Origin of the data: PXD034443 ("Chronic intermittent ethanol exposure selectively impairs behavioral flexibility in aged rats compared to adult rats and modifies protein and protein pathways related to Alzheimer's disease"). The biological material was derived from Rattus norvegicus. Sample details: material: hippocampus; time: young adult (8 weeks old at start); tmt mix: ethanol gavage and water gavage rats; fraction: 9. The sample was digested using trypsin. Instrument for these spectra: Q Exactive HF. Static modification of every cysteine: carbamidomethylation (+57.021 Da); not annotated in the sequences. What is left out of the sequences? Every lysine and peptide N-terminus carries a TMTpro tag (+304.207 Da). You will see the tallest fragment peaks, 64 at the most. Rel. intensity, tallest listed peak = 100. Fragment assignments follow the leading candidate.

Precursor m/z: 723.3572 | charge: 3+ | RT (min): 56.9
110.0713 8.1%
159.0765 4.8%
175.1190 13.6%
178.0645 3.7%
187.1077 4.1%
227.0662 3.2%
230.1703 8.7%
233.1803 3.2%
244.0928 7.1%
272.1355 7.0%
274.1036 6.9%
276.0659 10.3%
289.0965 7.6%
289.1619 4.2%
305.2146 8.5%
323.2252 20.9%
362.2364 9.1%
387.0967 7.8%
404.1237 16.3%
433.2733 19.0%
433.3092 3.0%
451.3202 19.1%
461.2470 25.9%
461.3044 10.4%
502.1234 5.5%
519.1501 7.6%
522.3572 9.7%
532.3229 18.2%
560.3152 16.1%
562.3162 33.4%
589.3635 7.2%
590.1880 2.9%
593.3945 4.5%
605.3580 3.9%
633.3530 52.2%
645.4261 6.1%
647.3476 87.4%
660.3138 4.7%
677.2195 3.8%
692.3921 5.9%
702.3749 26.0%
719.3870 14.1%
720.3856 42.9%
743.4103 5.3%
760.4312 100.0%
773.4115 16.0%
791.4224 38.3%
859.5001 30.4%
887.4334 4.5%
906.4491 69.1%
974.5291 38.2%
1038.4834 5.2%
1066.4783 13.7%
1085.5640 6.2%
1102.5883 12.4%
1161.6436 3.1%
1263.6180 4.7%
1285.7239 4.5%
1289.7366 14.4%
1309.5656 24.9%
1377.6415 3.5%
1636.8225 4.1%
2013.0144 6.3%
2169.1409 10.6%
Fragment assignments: {"y1": 175.1190, "y2": 289.1619, "y4": 461.2470, "y5": 560.3152, "y6": 647.3476, "y7": 760.4312, "y8": 859.5001, "y9": 974.5291, "y10": 1102.5883, "y12": 1377.6415, "b1": 433.2733, "b2": 562.3162, "b3": 633.3530, "b4": 720.3856, "b5": 791.4224, "b6": 906.4491, "b7": 1066.4783, "b9": 1309.5656, "y2-NH3": 272.1355, "y7-NH3": 743.4103, "y10-NH3": 1085.5640, "b4-H2O": 702.3749, "b5-H2O": 773.4115, "a3": 605.3580, "a4": 692.3921, "a7": 1038.4834, "internal-AS": 159.0765, "internal-SV": 187.1077, "internal-QD": 244.0928, "internal-SAD": 274.1036, "internal-DC": 276.0659, "internal-CQ": 289.0965, "internal-DCQ": 404.1237, "internal-DCQD": 519.1501, "tag ion": 305.2146}
Match: QEASADCQDVISVTANR - confident
Mods: only the fixed ones | Share of listed intensity explained: 77% | Bonds covered: 15 of 16 | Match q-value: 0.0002 | Neutral mass: 2167.050 Da | Residues whose order the peaks leave open: T14-A15